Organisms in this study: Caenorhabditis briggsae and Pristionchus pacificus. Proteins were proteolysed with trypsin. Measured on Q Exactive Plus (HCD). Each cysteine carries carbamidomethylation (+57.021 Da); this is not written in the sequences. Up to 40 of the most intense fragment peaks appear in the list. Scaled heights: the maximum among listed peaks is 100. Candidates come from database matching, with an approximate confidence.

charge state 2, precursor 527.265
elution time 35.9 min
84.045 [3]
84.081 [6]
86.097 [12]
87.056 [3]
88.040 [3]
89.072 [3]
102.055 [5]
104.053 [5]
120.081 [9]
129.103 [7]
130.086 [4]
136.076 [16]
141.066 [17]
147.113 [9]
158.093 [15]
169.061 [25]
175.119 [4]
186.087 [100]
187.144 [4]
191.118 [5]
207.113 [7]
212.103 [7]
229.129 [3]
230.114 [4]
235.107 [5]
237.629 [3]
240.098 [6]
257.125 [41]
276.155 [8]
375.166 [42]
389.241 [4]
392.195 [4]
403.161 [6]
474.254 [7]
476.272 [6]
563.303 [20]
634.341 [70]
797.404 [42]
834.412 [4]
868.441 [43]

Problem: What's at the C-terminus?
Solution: It is lysine (K).

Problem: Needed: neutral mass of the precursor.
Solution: Take the m/z, subtract 1.00728, multiply what remains by 2, and you get 1052.515 Da.

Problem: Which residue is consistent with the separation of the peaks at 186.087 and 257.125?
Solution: The residue matching the gap of 71.038 is alanine (A), residue mass 71.037.

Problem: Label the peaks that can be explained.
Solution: {"147.113": "y1", "276.155": "y2", "389.241": "y3", "476.272": "y4", "563.303": "y5", "634.341": "y6", "797.404": "y7", "868.441": "y8", "186.087": "b2", "257.125": "b3", "129.103": "y1-H2O", "130.086": "y1-NH3", "169.061": "b2-NH3", "240.098": "b3-NH3", "403.161": "b4-NH3", "158.093": "a2", "229.129": "a3", "207.113": "internal-AY-CO", "235.107": "internal-AY", "84.045": "immonium E-H2O", "84.081": "immonium K-NH3", "86.097": "immonium L/I", "87.056": "immonium N", "102.055": "immonium E", "136.076": "immonium Y"}

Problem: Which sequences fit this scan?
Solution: ANAYASSLEK (near certain)